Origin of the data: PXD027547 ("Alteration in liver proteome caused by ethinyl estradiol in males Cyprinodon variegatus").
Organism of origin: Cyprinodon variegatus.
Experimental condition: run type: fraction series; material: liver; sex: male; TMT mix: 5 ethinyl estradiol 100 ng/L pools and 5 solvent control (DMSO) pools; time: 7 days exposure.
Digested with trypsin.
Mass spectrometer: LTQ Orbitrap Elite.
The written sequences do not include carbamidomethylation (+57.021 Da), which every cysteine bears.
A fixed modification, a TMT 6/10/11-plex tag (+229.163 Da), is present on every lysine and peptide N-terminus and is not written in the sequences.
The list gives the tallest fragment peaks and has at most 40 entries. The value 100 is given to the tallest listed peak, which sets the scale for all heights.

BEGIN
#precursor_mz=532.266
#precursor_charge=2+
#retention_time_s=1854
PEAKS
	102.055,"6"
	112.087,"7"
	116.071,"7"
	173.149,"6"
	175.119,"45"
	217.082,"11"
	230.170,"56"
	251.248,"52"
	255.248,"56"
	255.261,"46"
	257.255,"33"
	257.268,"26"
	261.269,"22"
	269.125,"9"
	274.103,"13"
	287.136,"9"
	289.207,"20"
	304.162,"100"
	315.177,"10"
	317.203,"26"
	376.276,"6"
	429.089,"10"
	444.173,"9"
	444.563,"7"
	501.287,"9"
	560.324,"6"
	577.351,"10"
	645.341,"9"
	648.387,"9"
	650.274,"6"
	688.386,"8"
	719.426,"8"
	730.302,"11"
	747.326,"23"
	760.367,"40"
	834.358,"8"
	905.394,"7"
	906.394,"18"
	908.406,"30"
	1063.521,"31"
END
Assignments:
mz,ion
175.119,y1
304.162,y2
650.274,y6
747.326,y7
317.203,b1
501.287,b3
645.341,b5
760.367,b6
287.136,y2-NH3
730.302,y7-NH3
289.207,a1
1063.521,precursor
444.173,int(PSSGD)
102.055,immonium E
112.087,immonium R-NH3
230.170,tag ion
Match: SPSSGDER - 99%
PTMs: only the fixed ones
Intensity explained: 49%
Bonds covered: 6 of 7
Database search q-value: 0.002
Precursor neutral mass: 1062.517 Da
Order not shown by the fragments: S4-G5